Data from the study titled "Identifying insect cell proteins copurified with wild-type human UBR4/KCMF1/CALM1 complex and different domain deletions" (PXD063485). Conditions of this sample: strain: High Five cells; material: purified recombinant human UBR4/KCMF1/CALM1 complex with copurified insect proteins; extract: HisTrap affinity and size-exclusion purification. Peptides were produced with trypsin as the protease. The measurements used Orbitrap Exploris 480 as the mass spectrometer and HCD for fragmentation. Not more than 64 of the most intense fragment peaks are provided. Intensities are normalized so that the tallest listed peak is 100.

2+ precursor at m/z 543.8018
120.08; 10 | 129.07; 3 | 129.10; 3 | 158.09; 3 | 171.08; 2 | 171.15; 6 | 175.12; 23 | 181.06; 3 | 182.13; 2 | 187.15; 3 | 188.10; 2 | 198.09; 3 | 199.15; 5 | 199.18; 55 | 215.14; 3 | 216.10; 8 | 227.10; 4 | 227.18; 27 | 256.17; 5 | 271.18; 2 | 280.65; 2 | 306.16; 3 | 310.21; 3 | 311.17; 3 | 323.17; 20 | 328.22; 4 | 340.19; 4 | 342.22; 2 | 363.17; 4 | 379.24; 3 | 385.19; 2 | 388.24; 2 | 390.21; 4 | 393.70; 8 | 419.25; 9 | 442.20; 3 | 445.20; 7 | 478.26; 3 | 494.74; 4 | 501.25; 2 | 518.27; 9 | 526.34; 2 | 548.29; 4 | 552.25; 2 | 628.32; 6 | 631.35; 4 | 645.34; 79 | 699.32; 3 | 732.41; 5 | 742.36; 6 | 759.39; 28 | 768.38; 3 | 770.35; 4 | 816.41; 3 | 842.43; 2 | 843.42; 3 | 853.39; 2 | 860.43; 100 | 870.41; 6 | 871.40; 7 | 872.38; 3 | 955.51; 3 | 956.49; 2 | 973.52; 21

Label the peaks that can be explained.
y7 860.43
y5 645.34
a2 199.18
y6 759.39
b2 227.18
y1 175.12
y8 973.52
y5(2+) 323.17
y3 419.25
internal TN 216.10
y6-17 742.36
y5-17 628.32
y4 548.29
internal PE 227.10
internal PEI 340.19
b3 328.22
y2 306.16
b3-18 310.21
internal LT 215.14
y7-17 843.42
internal LT-28 187.15
y8-18(2+) 478.26
y8-18 955.51
y1-17 158.09
internal TNPE 442.20
internal TN-18 198.09
y8-17 956.49
internal TN-28 188.10
y7-18 842.43

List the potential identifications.
ILTNPEIMR (prob. 0.99)

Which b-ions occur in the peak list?
b2 and b3.

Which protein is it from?
Splicing factor, arginine/serine-rich 15 isoform X1 (LOC113505932, A0A7E5WVQ1), residues 255 to 263.